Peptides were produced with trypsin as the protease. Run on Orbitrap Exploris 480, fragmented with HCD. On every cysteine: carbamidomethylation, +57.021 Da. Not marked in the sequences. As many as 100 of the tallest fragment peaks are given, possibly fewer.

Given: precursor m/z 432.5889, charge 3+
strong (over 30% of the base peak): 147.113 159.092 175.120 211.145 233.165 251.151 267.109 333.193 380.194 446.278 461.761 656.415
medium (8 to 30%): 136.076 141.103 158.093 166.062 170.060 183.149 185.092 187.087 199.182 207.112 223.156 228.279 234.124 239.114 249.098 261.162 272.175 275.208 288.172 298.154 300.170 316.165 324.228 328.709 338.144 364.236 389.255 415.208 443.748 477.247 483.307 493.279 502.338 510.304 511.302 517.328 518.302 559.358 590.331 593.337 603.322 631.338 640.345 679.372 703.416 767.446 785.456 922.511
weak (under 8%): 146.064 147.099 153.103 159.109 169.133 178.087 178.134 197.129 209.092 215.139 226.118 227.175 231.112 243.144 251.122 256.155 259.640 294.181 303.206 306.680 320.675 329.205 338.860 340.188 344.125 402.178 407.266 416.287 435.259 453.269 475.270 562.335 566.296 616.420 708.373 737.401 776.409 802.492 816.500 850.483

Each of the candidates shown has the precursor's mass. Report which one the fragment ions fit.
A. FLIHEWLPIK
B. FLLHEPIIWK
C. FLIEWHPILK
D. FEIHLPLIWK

B
Ion matches (b and y): 12 for A, 17 for B, 5 for C and 10 for D.

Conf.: almost certain, 99%
Identified fragments: 159.092: imm. W | 333.193: y2+ | 233.165: a2+ | 147.113: y1+ | 251.151: LH internal | 656.415: y5+ | 461.761: y7++ | 267.109: HE internal | 380.194: LHE internal | 446.278: y3+ | 211.145: PI internal | 785.456: y6+ | 364.236: LLH internal | 493.279: LLHE internal | 261.162: b2+ | 223.156: LH-CO internal | 183.149: PI-CO internal | 324.228: PII internal | 199.182: LL-CO internal | 316.165: y2-NH3+ | 477.247: LHEP internal | 767.446: y6-H2O+ | 300.170: IW internal | 249.098: HE-H2O internal | 511.302: b4+ | 922.511: y7+ | 272.175: IW-CO internal | 559.358: y4+ | 640.345: b5+ | 328.709: y5++ | 518.302: y8++ | 239.114: HE-CO internal | 483.307: a4+ | 510.304: PIIW internal | 737.401: b6+ | 227.175: LL internal | 320.675: b5++ | 850.483: b7+ | 340.188: EPI internal | 256.155: b4++ | 453.269: EPII internal